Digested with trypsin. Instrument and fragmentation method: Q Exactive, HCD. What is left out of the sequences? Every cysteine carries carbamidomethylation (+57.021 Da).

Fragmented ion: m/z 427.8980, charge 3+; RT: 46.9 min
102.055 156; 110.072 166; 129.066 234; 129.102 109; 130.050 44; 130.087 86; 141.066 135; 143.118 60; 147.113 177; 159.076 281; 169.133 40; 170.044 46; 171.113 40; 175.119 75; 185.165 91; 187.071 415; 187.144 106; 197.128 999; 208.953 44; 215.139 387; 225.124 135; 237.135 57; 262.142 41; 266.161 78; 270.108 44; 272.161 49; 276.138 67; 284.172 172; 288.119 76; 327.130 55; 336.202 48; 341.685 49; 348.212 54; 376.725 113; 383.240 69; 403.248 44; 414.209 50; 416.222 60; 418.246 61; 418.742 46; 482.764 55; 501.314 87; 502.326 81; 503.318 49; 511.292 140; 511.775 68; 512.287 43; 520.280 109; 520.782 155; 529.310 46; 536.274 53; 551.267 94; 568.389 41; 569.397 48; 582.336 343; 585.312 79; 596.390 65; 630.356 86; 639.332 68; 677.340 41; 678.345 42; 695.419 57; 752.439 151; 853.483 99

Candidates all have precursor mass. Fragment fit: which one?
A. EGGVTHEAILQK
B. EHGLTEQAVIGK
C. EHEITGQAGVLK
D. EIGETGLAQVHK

Choice D, EIGETGLAQVHK.

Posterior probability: 0.99
What each peak is: 147.113 -> y1+ +K; 284.172 -> y2+ +H; 383.240 -> y3+ +V; 511.292 -> y4+ +Q; 582.336 -> y5+ +A; 695.419 -> y6+ +L; 348.212 -> y6++; 752.439 -> y7+ +G; 376.725 -> y7++; 853.483 -> y8+ +T; 520.280 -> y10++ +GE; 129.102 -> y1-H2O+; 130.087 -> y1-NH3+; 266.161 -> y2-H2O+; 418.246 -> y8-H2O++; 482.764 -> y9-H2O++; 225.124 -> b2-H2O+; 102.055 -> a1+; 215.139 -> a2+; 272.161 -> a3+; 270.108 -> internal-GET-H2O; 288.119 -> internal-GET; 110.072 -> H immonium